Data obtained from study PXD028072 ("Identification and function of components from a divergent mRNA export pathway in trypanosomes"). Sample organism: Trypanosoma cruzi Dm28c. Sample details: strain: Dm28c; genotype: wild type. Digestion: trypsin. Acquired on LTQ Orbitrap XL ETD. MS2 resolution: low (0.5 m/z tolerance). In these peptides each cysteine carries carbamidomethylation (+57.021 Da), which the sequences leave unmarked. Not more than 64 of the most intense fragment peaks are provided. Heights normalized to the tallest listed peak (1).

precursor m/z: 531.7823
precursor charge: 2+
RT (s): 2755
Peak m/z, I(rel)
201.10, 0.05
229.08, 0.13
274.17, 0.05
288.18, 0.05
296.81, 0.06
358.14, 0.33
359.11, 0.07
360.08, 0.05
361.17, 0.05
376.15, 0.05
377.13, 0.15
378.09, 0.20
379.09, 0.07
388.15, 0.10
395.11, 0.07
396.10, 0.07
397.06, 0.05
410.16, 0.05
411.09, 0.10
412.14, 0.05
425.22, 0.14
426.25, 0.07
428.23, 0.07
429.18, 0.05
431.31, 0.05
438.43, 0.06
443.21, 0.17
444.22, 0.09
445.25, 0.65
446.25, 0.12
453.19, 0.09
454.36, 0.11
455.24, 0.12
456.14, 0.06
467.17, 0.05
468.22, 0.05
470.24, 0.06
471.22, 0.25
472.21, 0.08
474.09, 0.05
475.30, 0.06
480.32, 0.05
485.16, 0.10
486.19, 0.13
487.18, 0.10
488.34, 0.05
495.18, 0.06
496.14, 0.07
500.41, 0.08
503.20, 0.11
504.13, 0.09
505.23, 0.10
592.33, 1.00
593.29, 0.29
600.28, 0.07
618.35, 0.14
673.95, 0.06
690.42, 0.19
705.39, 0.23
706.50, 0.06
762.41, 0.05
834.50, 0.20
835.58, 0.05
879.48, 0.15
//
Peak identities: [(592.33, "y5"), (445.25, "y4"), (358.14, "b3"), (593.29, "y5 iso1"), (471.22, "b4"), (705.39, "y6"), (834.50, "y7"), (443.21, "a4"), (618.35, "b5"), (229.08, "b2"), (446.25, "y4 iso1"), (388.15, "y3"), (453.19, "b4-18"), (472.21, "b4 iso1"), (359.11, "b3 iso1"), (600.28, "b5-18"), (428.23, "y4-17"), (475.30, "y8^2"), (706.50, "y6 iso1"), (835.58, "y7 iso1"), (274.17, "y2"), (201.10, "a2")]
First choice: LDEIFGNVR (99%)
PTMs: none
Formula: C47H75N13O15
Monoisotopic mass: 1061.5506 Da
Precursor mass error: -0.5 ppm
Intensity explained: 55%
Bonds covered: 7 of 8
Protein's organism: Trypanosoma cruzi
Residues the ladder does not order: V8-R9